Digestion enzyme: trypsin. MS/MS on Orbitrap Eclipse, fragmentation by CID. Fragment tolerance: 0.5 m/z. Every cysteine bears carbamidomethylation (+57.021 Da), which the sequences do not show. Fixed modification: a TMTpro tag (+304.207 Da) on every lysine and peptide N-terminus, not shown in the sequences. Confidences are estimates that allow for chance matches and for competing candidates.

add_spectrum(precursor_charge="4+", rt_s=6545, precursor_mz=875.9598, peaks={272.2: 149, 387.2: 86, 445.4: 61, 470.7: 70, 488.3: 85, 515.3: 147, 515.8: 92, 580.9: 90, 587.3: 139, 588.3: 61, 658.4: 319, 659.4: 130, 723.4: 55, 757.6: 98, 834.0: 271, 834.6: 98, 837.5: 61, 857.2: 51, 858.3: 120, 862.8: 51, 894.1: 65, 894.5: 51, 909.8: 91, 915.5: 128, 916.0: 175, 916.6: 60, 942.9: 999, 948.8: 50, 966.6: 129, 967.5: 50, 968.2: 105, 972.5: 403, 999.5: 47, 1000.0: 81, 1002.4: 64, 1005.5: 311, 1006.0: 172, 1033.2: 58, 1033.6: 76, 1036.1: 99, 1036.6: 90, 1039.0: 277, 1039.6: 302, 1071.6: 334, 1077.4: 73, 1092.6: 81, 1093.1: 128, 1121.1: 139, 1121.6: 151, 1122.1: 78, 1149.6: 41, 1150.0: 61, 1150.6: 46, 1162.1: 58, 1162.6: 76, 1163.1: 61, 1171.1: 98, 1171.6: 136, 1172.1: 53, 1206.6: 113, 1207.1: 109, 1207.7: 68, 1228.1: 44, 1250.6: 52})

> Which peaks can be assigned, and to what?
272.2 (y2 +PR), 387.2 (y3 +D), 488.3 (y4 +T), 587.3 (y5 +V), 658.4 (y6 +A), 757.6 (y7 +V), 915.5 (y9 +GT), 1002.4 (y10 +S), 1171.1 (y23^2), 1228.1 (y24^2 +L), 580.9 (b9^2), 1036.1 (b17^2), 1093.1 (b18^2 +L), 1121.6 (b19^2 +G), 1149.6 (b20^2 +G), 1206.6 (b21^2 +N), 1250.6 (b22^2 +S), 1071.6 (y11-H2O), 1162.1 (y23-H2O^2), 858.3 (y8 or y17^2), 659.4 (y6+i)

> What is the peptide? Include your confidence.
DPATVTSALGDLDLLFHLGGNSSGTVAVTDPR (confidence 99%)

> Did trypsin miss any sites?
There are none.

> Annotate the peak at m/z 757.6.
Peak m/z 757.6 -> y7: the last 7 residues (VAVTDPR), charge 1+.

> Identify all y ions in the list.
y2, y3, y4, y5, y6, y7, y9, y10, y23 and y24.